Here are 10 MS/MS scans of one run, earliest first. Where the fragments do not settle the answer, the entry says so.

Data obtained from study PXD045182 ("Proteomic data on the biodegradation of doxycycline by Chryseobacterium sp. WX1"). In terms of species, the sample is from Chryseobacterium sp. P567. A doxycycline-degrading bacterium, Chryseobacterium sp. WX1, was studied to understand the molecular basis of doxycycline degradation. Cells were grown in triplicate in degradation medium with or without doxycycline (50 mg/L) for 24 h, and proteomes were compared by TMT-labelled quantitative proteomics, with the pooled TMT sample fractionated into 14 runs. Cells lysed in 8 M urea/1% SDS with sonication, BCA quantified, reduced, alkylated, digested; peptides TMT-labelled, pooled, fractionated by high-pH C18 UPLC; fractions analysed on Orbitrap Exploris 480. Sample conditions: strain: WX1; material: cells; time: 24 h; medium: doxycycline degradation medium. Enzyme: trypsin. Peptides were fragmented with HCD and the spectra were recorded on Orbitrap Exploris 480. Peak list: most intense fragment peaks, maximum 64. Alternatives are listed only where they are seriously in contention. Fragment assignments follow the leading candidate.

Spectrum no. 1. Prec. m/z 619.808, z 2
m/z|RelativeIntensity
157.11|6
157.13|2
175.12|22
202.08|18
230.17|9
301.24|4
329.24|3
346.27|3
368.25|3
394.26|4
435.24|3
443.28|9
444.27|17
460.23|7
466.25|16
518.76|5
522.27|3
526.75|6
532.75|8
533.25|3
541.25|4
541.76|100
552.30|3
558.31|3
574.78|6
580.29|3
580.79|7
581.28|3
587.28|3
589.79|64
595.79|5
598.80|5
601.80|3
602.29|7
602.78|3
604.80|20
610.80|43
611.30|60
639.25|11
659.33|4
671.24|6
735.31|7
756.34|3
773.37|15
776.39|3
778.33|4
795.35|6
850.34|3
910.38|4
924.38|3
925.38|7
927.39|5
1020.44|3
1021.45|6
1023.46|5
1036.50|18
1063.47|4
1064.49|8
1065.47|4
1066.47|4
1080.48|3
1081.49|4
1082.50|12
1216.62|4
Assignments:
* 175.12 = y1 +R
* 435.24 = y3 +PY
* 522.27 = y4 +S
* 659.33 = y5 +H
* 773.37 = y6 +N
* 910.38 = y7 +D(na)
* 329.24 = b1 +(tmt)-V
* 466.25 = b2 +D(na)
* 580.29 = b3 +N
* 532.75 = b7++
* 157.11 = y1-H2O
* 756.34 = y6-NH3
* 301.24 = a1
* 552.30 = a3
* 610.80 = precursor-H2O++
* 611.30 = precursor-NH3++
* 230.17 = cleaved tag
Top hit: (tmt)-VDNHSPYR with a sodium ion in place of a proton (+21.982 Da) (unlocalised) - 90%
Neutral mass: 1237.601 Da

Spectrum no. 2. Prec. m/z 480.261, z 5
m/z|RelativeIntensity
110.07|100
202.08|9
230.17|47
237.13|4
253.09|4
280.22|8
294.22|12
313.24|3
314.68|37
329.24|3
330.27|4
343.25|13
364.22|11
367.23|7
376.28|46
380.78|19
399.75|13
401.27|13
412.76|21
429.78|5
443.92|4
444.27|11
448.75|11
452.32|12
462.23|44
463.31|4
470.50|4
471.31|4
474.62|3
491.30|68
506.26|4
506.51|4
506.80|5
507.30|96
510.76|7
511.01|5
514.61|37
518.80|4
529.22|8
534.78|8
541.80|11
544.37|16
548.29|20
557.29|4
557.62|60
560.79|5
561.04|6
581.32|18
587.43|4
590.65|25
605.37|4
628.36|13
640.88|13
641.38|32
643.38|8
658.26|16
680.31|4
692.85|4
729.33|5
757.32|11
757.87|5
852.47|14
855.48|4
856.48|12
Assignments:
* 376.28 = y1 +K(tmt)
* 491.30 = y2 +D
* 628.36 = y3 +H
* 314.68 = y3++
* 364.22 = y4++ +V
* 856.48 = y5 +E
* 534.78 = y7++ +PD
* 692.85 = y9++ +C(cam)R
* 462.23 = y9+++
* 329.24 = b1 +(tmt)-V
* 444.27 = b2 +D
* 401.27 = b3++ +K(tmt)
* 507.30 = b5++ +PN(deam)
* 443.92 = b7+++ +C(cam)R
* 514.61 = b9+++ +PD
* 557.62 = b10+++ +E
* 590.65 = b11+++ +V
* 237.13 = int. VH
* 253.09 = int. HD
* 529.22 = int. PN(deam)C(cam)R
* 110.07 = imm. H
* 230.17 = cleaved tag
Top hit: (tmt)-VDK(tmt)PN(deam)C(cam)RPDEVHDK(tmt) - 99%
Formula: C94[13C]12H172N25[15N]3O32S; Calculated mass: 2396.2727 Da; Bonds covered: 10 of 13; Neutral mass: 2396.269 Da; Order not fixed by the main ion series: P4-N5, C6-R7, P8-D9

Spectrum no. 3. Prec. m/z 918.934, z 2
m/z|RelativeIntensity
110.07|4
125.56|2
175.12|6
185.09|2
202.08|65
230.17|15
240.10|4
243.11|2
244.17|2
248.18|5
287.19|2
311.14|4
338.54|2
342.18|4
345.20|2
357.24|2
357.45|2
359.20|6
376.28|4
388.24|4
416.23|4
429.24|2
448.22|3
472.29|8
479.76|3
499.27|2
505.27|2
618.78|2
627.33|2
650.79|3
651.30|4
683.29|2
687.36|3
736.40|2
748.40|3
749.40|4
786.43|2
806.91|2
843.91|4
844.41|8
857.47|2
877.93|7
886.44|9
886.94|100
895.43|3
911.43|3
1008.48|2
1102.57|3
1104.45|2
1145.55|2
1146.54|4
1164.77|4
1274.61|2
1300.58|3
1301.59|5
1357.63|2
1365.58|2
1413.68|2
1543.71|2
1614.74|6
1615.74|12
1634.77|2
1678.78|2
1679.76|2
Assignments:
* 175.12 = y1 +R
* 359.20 = y3 +PS
* 472.29 = y4 +I
* 748.40 = y6 +FE
* 1008.48 = y8 +ME
* 1145.55 = y9 +H
* 287.19 = b1 +(tmt)-G
* 416.23 = b2 +E
* 342.18 = y3-NH3
* 499.27 = b3-CH4SO
* 895.43 = b6-CH4SO
* 1300.58 = b9-CH4SO
* 388.24 = a2
* 886.44 = precursor-CH4SO++
* 110.07 = imm. H
* 230.17 = cleaved tag
* 749.40 = y6 isotope
* 886.94 = precursor-CH4SO++ isotope
* 1146.54 = y9 isotope
* 1301.59 = b9-CH4SO isotope
Top hit: (tmt)-GEM(ox)QHMEFEIPSR with an M+1 precursor - 75% / (tmt)-GEM(ox)Q(deam)HMEFEIPSR - 10%
A deamidated peptide is hard to tell from a heavier isotope of the unmodified one.
Neutral mass: 1835.853 Da (M+1 peak)

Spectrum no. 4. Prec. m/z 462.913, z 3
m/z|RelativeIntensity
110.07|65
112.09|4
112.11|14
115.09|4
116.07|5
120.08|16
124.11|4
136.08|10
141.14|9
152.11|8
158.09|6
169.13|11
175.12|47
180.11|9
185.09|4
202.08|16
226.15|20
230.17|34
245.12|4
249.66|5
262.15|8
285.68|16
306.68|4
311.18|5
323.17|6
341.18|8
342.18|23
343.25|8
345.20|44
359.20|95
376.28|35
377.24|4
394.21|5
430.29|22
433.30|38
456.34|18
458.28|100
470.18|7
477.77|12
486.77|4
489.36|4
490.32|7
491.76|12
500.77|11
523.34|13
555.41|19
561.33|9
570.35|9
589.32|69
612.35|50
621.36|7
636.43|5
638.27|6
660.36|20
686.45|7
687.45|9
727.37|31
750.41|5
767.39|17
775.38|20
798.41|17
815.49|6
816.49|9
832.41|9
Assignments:
* 175.12 = y1 +R
* 262.15 = y2 +S
* 359.20 = y3 +P
* 180.11 = y3++
* 612.35 = y6 +GT(-h2o)I
* 306.68 = y6++
* 727.37 = y7 +D
* 798.41 = y8 +A
* 345.20 = b1 +(tmt)-D
* 458.28 = b2 +L
* 589.32 = b3 +M
* 660.36 = b4 +A
* 775.38 = b5 +D
* 832.41 = b6 +G
* 158.09 = y1-NH3
* 245.12 = y2-NH3
* 342.18 = y3-NH3
* 430.29 = a2
* 561.33 = a3
* 185.09 = int. PS
* 112.09 = imm. R-NH3
* 230.17 = cleaved tag
Top hit: (tmt)-DLMADGT(-h2o)IPSR - 85%
Formula: C56[13C]4H100N15[15N]O19S; Calculated mass: 1385.7176 Da; Bonds covered: 9 of 10; Neutral mass: 1385.717 Da; Order not fixed by the main ion series: T7-I8

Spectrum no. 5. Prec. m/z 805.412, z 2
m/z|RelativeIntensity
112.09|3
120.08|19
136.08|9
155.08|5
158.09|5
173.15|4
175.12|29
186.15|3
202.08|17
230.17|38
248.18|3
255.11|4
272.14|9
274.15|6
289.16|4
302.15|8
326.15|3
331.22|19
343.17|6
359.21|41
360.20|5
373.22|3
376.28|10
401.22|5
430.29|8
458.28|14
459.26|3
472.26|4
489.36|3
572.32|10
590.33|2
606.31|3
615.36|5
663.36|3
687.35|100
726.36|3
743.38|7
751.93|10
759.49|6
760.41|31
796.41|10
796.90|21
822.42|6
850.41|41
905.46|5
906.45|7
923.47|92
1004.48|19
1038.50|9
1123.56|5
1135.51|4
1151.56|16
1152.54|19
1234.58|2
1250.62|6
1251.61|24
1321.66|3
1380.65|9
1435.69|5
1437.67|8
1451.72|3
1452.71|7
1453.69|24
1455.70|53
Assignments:
* 175.12 = y1 +R
* 289.16 = y2 +N
* 360.20 = y3 +A
* 459.26 = y4 +V
* 663.36 = y6 +GF
* 760.41 = y7 +P
* 923.47 = y8 +Y
* 1038.50 = y9 +D
* 1152.54 = y10 +N
* 1251.61 = y11 +V
* 359.21 = b1 +(tmt)-E
* 458.28 = b2 +V
* 572.32 = b3 +N
* 687.35 = b4 +D
* 850.41 = b5 +Y
* 1004.48 = b7 +PG
* 1151.56 = b8 +F
* 1250.62 = b9 +V
* 1321.66 = b10 +A
* 1435.69 = b11 +N
* 158.09 = y1-NH3
* 272.14 = y2-NH3
* 343.17 = y3-NH3
* 743.38 = y7-NH3
* 906.45 = y8-NH3
* 1135.51 = y10-NH3
* 1234.58 = y11-NH3
* 331.22 = a1
* 430.29 = a2
* 822.42 = a5
* 1123.56 = a8
* 796.41 = precursor-H2O++
* 796.90 = precursor-NH3++
* 155.08 = int. PG
* 302.15 = int. PGF
* 401.22 = int. PGFV
* 472.26 = int. PGFVA
* 112.09 = imm. R-NH3
* 120.08 = imm. F
* 136.08 = imm. Y
* 230.17 = cleaved tag
Top hit: (tmt)-EVNDYPGFVANR - 99%
Formula: C69[13C]4H109N18[15N]O22; Calculated mass: 1608.8099 Da; Bonds covered: 11 of 11; Neutral mass: 1608.809 Da; Order not fixed by the main ion series: none

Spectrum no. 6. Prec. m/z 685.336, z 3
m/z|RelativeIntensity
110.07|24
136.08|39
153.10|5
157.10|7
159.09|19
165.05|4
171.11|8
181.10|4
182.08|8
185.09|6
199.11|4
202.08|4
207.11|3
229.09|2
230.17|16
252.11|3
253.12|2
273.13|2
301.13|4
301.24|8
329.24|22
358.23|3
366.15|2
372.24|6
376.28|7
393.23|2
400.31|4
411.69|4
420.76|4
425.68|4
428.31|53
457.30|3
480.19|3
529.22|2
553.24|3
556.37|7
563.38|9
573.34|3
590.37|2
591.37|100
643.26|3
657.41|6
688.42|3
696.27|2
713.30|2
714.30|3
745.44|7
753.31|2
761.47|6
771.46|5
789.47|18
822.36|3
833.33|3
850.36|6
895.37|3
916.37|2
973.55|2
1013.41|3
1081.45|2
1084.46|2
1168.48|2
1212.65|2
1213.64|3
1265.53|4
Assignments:
* 182.08 = y1 +Y
* 253.12 = y2 +A
* 553.24 = y4 +HY
* 895.37 = y7 +NNN
* 1081.45 = y8 +W
* 1168.48 = y9 +S
* 1265.53 = y10 +P
* 329.24 = b1 +(tmt)-V
* 428.31 = b2 +V
* 591.37 = b3 +Y
* 688.42 = b4 +P
* 789.47 = b5 +T
* 973.55 = b7 +PS
* 771.46 = b5-H2O
* 301.24 = a1
* 400.31 = a2
* 563.38 = a3
* 761.47 = a5
* 157.10 = int. PS-CO
* 171.11 = int. PT-CO
* 181.10 = int. PT-H2O
* 185.09 = int. PS
* 199.11 = int. PT
* 229.09 = int. NN
* 252.11 = int. NH
* 273.13 = int. WN-CO
* 301.13 = int. WN
* 366.15 = int. NNH
* 480.19 = int. NNNH
* 529.22 = int. WNNN
* 713.30 = int. PSWNNN
* 110.07 = imm. H
* 136.08 = imm. Y
* 159.09 = imm. W
* 230.17 = cleaved tag
Top hit: (tmt)-VVYPTPSWNNNHYAY - 99%
Formula: C94[13C]4H133N22[15N]O26; Calculated mass: 2052.9897 Da; Bonds covered: 11 of 14; Neutral mass: 2052.986 Da; Order not fixed by the main ion series: H12-Y13

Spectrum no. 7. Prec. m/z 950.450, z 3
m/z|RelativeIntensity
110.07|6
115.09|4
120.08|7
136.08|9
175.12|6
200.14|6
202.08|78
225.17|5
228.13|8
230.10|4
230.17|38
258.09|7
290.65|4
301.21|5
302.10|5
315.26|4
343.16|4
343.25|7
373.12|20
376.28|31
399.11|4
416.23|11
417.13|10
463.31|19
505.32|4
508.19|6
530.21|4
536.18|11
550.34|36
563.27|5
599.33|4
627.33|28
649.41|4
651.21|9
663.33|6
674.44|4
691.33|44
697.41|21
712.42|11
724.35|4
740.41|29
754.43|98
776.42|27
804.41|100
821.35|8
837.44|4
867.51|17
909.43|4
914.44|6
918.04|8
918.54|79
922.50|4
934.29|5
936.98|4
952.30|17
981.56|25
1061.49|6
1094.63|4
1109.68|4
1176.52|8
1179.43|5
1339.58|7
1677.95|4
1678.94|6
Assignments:
* 376.28 = y1 +K(tmt)
* 463.31 = y2 +S
* 550.34 = y3 +S
* 697.41 = y4 +F
* 754.43 = y5 +G
* 867.51 = y6 +I
* 981.56 = y7 +N
* 1094.63 = y8 +I
* 301.21 = b1 +(tmt)-A
* 416.23 = b2 +D
* 563.27 = b3 +M(ox)
* 691.33 = b4 +Q
* 804.41 = b5 +I
* 1061.49 = b7 +PC(cam)
* 1176.52 = b8 +D
* 1339.58 = b9 +Y
* 627.33 = b4-CH4SO
* 740.41 = b5-CH4SO
* 663.33 = a4
* 776.42 = a5
* 200.14 = int. IN-CO
* 228.13 = int. IN
* 230.10 = int. PC(cam)-CO
* 258.09 = int. PC(cam)
* 302.10 = int. N(deam)GE
* 343.16 = int. DIN
* 373.12 = int. PC(cam)D
* 417.13 = int. N(deam)GED
* 536.18 = int. PC(cam)DY
* 651.21 = int. PC(cam)DYN(deam)
* 120.08 = imm. F
* 136.08 = imm. Y
* 230.17 = cleaved tag
Top hit: (tmt)-ADM(ox)QIPC(cam)DYN(deam)GEDINIGFSSK(tmt) - 90%
Formula: C116[13C]8H191N27[15N]2O43S2; Calculated mass: 2848.3301 Da; Bonds covered: 16 of 20; Neutral mass: 2848.328 Da; Order not fixed by the main ion series: P6-C7, N10-D13

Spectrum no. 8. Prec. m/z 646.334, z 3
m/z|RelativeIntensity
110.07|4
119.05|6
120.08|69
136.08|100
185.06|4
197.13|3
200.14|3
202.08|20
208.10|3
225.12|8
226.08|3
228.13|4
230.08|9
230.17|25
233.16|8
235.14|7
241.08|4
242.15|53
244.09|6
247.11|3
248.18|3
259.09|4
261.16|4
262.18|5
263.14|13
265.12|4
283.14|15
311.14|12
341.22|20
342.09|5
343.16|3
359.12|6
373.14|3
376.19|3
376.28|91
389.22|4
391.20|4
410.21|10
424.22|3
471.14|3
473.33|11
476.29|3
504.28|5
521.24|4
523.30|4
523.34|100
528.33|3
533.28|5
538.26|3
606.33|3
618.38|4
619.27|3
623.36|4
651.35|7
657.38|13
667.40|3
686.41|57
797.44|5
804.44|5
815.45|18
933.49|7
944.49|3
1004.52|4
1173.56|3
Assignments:
* 376.28 = y1 +K(tmt)
* 523.34 = y2 +F
* 262.18 = y2++
* 686.41 = y3 +Y
* 815.45 = y4 +E
* 944.49 = y5 +E
* 1173.56 = y7 +DN
* 242.15 = b2 +LQ
* 341.22 = b3 +V
* 504.28 = b4 +Y
* 651.35 = b5 +F
* 797.44 = y4-H2O
* 225.12 = b2-NH3
* 476.29 = a4
* 623.36 = a5
* 200.14 = int. QV-CO
* 226.08 = int. NE-H2O
* 228.13 = int. QV
* 230.08 = int. DN
* 233.16 = int. FI-CO
* 235.14 = int. VY-CO
* 241.08 = int. EE-H2O
* 244.09 = int. NE
* 259.09 = int. EE
* 261.16 = int. FI
* 263.14 = int. VY
* 283.14 = int. YF-CO
* 311.14 = int. YF
* 343.16 = int. IDN
* 359.12 = int. DNE
* 373.14 = int. NEE
* 376.19 = int. FID
* 391.20 = int. QVY
* 410.21 = int. VYF
* 424.22 = int. YFI
* 538.26 = int. QVYF
* 120.08 = imm. F
* 136.08 = imm. Y
* 230.17 = cleaved tag
Top hit: LQVYFIDNEEYFK(tmt) - 99%
Formula: C90[13C]4H134N17[15N]O26; Calculated mass: 1935.9821 Da; Bonds covered: 10 of 12; Neutral mass: 1935.980 Da; Order not fixed by the main ion series: L1-Q2, D7-N8

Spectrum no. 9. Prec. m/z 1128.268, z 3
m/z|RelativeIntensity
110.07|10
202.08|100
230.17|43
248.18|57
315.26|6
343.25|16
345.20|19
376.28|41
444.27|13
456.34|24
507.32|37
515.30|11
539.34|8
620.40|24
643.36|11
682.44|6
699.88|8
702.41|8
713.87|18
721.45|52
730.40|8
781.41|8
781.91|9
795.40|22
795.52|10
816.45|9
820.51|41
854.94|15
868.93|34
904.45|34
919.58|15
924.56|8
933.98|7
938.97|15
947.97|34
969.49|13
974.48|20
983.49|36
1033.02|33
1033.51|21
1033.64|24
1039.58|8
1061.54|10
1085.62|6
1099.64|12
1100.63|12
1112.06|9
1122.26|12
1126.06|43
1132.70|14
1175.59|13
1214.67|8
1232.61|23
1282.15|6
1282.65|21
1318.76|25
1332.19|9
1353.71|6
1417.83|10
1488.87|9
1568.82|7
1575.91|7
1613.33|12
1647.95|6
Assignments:
* 376.28 = y1 +K(tmt)
* 539.34 = y2 +Y
* 702.41 = y3 +Y
* 816.45 = y4 +N
* 1099.64 = y7 +GLI
* 343.25 = b1 +(tmt)-I
* 456.34 = b2 +L
* 682.44 = b4 +PE
* 795.52 = b5 +L
* 924.56 = b6 +E
* 1039.58 = b7 +N(deam)
* 1353.71 = b10 +NEA
* 315.26 = a1
* 110.07 = imm. H
* 230.17 = cleaved tag
Top hit: (tmt)-ILPELEN(deam)NEAISSHDSSTNGLINYYK(tmt) with an M+2 precursor - 50% / (tmt)-ILPELENNEAISSHDSSTN(deam)GLINYYK(tmt) with an M+2 precursor - 20% / (tmt)-ILPELENNEAISSHDSSTNGLINYYK(tmt) with an M+3 precursor - 10%
A deamidated peptide is hard to tell from a heavier isotope of the unmodified one.
Neutral mass: 3381.782 Da (M+2 peak)

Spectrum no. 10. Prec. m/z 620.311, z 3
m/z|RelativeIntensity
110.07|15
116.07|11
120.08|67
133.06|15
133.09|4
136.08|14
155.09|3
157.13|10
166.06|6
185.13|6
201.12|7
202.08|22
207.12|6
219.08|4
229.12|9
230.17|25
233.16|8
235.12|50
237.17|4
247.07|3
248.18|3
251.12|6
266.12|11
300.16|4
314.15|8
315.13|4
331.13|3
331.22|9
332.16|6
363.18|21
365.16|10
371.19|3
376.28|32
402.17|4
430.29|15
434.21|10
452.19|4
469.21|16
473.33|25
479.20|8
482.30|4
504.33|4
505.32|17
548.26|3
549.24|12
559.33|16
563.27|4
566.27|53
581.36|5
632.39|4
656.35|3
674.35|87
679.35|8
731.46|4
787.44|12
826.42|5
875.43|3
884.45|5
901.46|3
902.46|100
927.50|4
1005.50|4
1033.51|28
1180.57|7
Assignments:
* 133.06 = y1 +N
* 332.16 = y3 +QA
* 469.21 = y4 +H
* 566.27 = y5 +P
* 679.35 = y6 +I
* 826.42 = y7 +F
* 331.22 = b1 +(tmt)-T
* 430.29 = b2 +V
* 559.33 = b3 +E
* 674.35 = b4 +D
* 787.44 = b5 +L
* 902.46 = b6 +D
* 1033.51 = b7 +M
* 1180.57 = b8 +F
* 314.15 = y3-H2O
* 315.13 = y3-NH3
* 452.19 = y4-NH3
* 549.24 = y5-NH3
* 656.35 = b4-H2O
* 884.45 = b6-H2O
* 1005.50 = a7
* 201.12 = int. VE-CO
* 207.12 = int. PH-CO
* 219.08 = int. DM-CO
* 229.12 = int. VE
* 235.12 = int. PH
* 247.07 = int. DM
* 266.12 = int. HQ
* 363.18 = int. PHQ
* 434.21 = int. PHQA
* 110.07 = imm. H
* 120.08 = imm. F
* 230.17 = cleaved tag
Top hit: (tmt)-TVEDLDMFIPHQAN - 99%
Formula: C79[13C]4H128N19[15N]O26S; Calculated mass: 1857.9134 Da; Bonds covered: 12 of 13; Neutral mass: 1857.911 Da; Order not fixed by the main ion series: Q12-A13